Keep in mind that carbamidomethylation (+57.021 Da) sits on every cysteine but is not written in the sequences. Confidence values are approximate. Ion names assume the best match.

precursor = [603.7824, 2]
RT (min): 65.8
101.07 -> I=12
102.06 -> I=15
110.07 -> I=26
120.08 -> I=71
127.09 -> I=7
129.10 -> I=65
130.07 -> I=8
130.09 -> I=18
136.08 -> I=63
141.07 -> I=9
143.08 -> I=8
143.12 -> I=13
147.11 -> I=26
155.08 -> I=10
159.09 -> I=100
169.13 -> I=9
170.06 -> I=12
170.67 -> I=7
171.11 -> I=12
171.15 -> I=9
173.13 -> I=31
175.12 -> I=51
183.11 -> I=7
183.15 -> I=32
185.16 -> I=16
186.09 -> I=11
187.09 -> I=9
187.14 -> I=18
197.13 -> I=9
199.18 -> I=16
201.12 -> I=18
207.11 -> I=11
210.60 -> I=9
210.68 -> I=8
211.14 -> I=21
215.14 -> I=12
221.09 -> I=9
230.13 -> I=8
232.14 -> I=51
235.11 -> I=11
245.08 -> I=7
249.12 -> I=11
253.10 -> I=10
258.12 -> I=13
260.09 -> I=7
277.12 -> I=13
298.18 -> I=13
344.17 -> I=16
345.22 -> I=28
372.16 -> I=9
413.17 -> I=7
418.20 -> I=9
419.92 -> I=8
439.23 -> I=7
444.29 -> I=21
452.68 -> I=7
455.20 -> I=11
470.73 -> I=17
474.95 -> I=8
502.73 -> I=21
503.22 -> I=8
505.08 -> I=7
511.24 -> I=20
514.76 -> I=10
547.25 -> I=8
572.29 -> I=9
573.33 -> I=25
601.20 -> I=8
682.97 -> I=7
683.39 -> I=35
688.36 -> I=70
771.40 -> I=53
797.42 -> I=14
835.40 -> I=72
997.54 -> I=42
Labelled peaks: imm E 102.06; imm W 159.09; y1 175.12; b3 186.09; y2 232.14; a4 344.17; y3 345.22; b4 372.16; y7++ 418.20; y4 444.29; y8-NH3++ 502.73; y8++ 511.24; y5 573.33; y6 688.36; y7-CH4SO 771.40; y7 835.40
Leading candidate: GGAWM[Oxidation]DEVLGR, probability 99%
Modifications: oxidation on M5
Molecular formula: C51H79N15O17S
Theoretical neutral mass: 1205.5499 Da
Mass error: +0.3 ppm
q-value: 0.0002
From protein: oligopeptidase A (AXG93_4079s1310, A0A176VT97)
Residues: 548-558
Neutral mass: 1205.550 Da
Order not fixed by the main ion series: G1-A3

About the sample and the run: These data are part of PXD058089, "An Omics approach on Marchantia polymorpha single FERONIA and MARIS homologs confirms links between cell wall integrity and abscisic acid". Organism: Marchantia polymorpha. Experimental condition: run type: fraction series; material: thallus with rhizoids; pooled conditions: Tak-1, Tak-2, Mpfer-1, Mpmri-1; extract: strong cation exchange fractionation; fraction: SCX fraction 8. Protein cleavage by trypsin. The mass spectrometer used was Q Exactive Plus, with HCD as the fragmentation method.